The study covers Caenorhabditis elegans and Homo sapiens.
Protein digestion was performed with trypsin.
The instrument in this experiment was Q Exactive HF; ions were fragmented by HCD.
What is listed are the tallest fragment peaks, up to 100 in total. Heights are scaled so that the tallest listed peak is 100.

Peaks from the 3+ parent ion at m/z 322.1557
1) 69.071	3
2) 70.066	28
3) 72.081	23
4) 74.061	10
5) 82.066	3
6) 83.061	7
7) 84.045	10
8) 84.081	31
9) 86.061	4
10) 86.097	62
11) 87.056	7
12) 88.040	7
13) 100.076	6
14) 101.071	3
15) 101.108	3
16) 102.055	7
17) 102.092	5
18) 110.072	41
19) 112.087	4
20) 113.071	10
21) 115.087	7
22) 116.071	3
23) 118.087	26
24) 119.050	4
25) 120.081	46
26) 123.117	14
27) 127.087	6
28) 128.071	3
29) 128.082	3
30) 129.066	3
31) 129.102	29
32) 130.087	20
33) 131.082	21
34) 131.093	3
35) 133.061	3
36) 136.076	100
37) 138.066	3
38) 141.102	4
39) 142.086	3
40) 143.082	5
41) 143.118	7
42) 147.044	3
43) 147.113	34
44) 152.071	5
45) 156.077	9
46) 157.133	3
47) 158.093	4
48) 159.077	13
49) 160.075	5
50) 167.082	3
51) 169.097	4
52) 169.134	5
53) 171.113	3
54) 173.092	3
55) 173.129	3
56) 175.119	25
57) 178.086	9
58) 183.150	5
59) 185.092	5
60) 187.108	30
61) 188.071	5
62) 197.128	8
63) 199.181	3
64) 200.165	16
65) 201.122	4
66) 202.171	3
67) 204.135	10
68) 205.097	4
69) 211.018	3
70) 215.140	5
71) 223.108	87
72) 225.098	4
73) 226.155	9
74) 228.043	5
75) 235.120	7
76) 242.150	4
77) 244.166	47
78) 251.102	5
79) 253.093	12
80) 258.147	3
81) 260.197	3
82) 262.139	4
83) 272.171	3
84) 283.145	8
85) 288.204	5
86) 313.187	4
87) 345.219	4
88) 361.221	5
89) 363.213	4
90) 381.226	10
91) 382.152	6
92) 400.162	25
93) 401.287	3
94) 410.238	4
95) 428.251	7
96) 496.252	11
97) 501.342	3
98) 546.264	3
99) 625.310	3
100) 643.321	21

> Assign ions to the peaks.
* 147.11 = y1+
* 74.06 = y1++
* 244.17 = y2+
* 381.23 = y3+
* 496.25 = y4+
* 643.32 = y5+
* 159.08 = b2+
* 129.10 = y1-H2O+
* 130.09 = y1-NH3+
* 226.16 = y2-H2O+
* 363.21 = y3-H2O+
* 625.31 = y5-H2O+
* 131.08 = a2+
* 400.16 = internal FDH
* 70.07 = Imm-P
* 84.08 = Imm-K-NH3
* 88.04 = Imm-D
* 101.11 = Imm-K
* 110.07 = Imm-H
* 120.08 = Imm-F
* 136.08 = Imm-Y

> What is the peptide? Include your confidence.
ASYFDHPK (confidence 99%)

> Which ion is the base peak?
m/z 136.076 = Imm-Y; the immonium ion of tyrosine.